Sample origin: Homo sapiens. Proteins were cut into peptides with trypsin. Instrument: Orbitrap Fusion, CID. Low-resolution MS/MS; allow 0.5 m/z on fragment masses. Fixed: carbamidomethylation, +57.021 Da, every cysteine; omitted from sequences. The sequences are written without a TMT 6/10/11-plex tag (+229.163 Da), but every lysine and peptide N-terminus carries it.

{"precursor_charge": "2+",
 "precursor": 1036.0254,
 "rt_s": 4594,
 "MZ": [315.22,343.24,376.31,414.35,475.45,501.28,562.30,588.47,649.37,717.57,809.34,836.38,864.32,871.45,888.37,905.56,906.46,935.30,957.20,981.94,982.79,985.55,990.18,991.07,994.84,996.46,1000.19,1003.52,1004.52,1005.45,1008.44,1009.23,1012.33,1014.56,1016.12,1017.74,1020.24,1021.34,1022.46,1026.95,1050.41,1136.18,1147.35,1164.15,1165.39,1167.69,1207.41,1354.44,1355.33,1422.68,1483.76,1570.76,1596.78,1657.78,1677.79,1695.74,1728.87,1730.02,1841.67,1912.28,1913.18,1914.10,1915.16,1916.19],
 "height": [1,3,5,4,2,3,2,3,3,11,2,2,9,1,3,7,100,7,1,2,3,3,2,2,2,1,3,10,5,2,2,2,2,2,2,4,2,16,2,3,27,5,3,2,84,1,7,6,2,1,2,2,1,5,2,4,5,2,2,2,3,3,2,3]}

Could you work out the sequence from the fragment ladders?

The precursor at m/z 1036.0254 with charge 2+ has a neutral mass of 2070.036 Da.

y series, reading in from the C-terminus, initial value water plus a proton (19.018):
y1 376.31: +357.29 = K(+229.16)
y2 475.45: +99.14 = V
y3 562.30: +86.85 = S
y4 649.37: +87.07 = S
y5 809.34: +159.97 = C(+57.02)
y6 906.46: +97.12 = P
y7 1021.34: +114.88 = D
y? 1207.41: +186.07 = a gap (could be W, or A + D, or E + G, or S + V, in either order)
y? 1354.44: +147.03 = F
y? 1483.76: +129.32 = E
y? 1570.76: +87.00 = S
y? 1657.78: +87.02 = S
y? 1728.87: +71.09 = A
MH+ - last y ion: 342.17 = L/I with the terminal +229.16

For the b series, read from the N-terminus and start from a proton (1.007):
b1 343.24: +342.23 = L/I with the terminal +229.16
b2 414.35: +71.11 = A
b3 501.28: +86.93 = S
b4 588.47: +87.19 = S
b5 717.57: +129.10 = E
b6 864.32: +146.75 = F
b7 935.30: +70.98 = A
b8 1050.41: +115.11 = D
b9 1165.39: +114.98 = D
b? 1695.74: +530.35 = residues left unassigned
Difference between MH+ less water and the last b ion: 357.29 = K(+229.16)

The peptide matched here is IASSEFADDPCSSVK; its mass is calculated as 2070.035 Da. These steps cannot tell L from I.

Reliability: confident, 99%
What each peak is: 315.22 = a1, 343.24 = b1, 376.31 = y1, 414.35 = b2, 475.45 = y2, 501.28 = b3, 562.30 = y3, 588.47 = b4, 649.37 = y4, 717.57 = b5, 809.34 = y5, 864.32 = b6, 888.37 = y6-H2O, 906.46 = y6, 935.30 = b7, 1003.52 = y7-H2O, 1021.34 = y7, 1026.95 = parent-H2O^2+, 1050.41 = b8, 1147.35 = b9-H2O, 1165.39 = b9, 1207.41 = y9, 1354.44 = y10, 1355.33 = y10 13C, 1483.76 = y11, 1570.76 = y12, 1657.78 = y13, 1677.79 = b14-H2O, 1695.74 = b14, 1728.87 = y14, 1730.02 = y14 13C